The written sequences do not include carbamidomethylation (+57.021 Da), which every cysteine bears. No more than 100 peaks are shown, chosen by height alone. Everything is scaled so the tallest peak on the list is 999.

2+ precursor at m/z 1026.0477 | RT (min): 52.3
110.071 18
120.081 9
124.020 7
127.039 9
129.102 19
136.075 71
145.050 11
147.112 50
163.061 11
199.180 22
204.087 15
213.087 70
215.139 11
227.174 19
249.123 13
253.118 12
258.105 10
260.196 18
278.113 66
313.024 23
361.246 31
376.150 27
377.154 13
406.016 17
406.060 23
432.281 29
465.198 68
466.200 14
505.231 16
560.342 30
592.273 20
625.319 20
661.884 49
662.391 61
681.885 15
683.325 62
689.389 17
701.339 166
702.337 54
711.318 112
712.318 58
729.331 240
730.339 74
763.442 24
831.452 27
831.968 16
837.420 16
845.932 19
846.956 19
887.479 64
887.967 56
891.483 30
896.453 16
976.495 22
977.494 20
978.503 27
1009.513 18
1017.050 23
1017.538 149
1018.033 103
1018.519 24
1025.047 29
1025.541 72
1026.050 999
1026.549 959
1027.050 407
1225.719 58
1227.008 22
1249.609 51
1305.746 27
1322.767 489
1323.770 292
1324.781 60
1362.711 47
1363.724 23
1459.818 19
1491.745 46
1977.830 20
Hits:
1) YNLNSHPPLNVLEQATIK, almost certain
Explained intensity: 85%
Protein: E3 ubiquitin-protein ligase UBR5 (UBR5, O95071)
Residues: 32-49
Residues the ladder does not order: Y1-N2, L3-N4, P8-V11
Peak identities: 110.071 (imm H); 129.102 (y1-H2O); 136.075 (imm Y); 147.112 (y1); 215.139 (int TI); 260.196 (y2); 278.113 (b2); 361.246 (y3); 432.281 (y4); 505.231 (b4); 560.342 (y5); 592.273 (b5); 625.319 (b11^2+); 661.884 (y12^2+); 662.391 (y12^2+ iso1); 689.389 (y6); 701.339 (a6); 702.337 (a6 iso1); 711.318 (b6-H2O); 712.318 (b6-H2O iso1); 729.331 (b6); 730.339 (b6 iso1); 837.420 (b15-NH3^2+); 845.932 (b15^2+); 887.479 (y16^2+); 896.453 (b16^2+); 1017.050 (prec-H2O^2+); 1017.538 (prec-NH3^2+); 1018.033 (prec-NH3^2+ iso1); 1018.519 (b9-H2O); 1026.050 (prec^2+); 1026.549 (prec^2+ iso1); 1027.050 (prec^2+ iso2); 1225.719 (y11); 1249.609 (b11); 1305.746 (y12-NH3); 1322.767 (y12); 1323.770 (y12 iso1); 1324.781 (y12 iso2); 1362.711 (b12); 1363.724 (b12 iso1); 1459.818 (y13); 1491.745 (b13)

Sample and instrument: organism=Homo sapiens. Digest: trypsin. MS2 fragmentation method: HCD.